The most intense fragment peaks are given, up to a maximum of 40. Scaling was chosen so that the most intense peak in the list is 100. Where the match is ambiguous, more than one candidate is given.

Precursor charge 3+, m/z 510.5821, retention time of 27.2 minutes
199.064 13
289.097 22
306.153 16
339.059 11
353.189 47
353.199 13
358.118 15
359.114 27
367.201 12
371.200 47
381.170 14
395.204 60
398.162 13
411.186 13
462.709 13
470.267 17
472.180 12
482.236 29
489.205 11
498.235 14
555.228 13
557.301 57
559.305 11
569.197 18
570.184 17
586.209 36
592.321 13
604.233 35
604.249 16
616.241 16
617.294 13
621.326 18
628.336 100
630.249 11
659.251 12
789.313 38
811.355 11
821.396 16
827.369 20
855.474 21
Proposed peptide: C(+57.02)QSLDANLASVHSK 0.99
PTMs: carbamidomethylation on C1
Chemical formula: C62H104N20O23S
Theoretical neutral mass: 1528.7304 Da
Mass error: -3.9 ppm
Matched intensity: 50%
Backbone bonds with an ion: 9 of 13
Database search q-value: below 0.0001
Neutral mass: 1528.724 Da
Peak identities: y6+ at 628.336; y5+ at 557.301; y3-H2O+ at 353.189; y3+ at 371.200; b7+ at 789.313; b5+ at 604.233; b2+ at 289.097; y8+ at 855.474; y12++ at 621.326; y4+ at 470.267; y6-NH3++ at 306.153; b3-H2O+ at 358.118; b4-NH3+ at 472.180; b4+ at 489.205

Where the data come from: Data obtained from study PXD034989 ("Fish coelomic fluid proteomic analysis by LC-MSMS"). Whole fluids stacked on NuPAGE gel and in-gel trypsin digested; HPLC fractions digested in solution. nanoLC on Aurora C18 column with 120 min (fluids) or 40 min (fractions) gradient, timsTOF Pro PASEF DDA. Proteins were cut into peptides with trypsin. MS instrument: timsTOF Pro.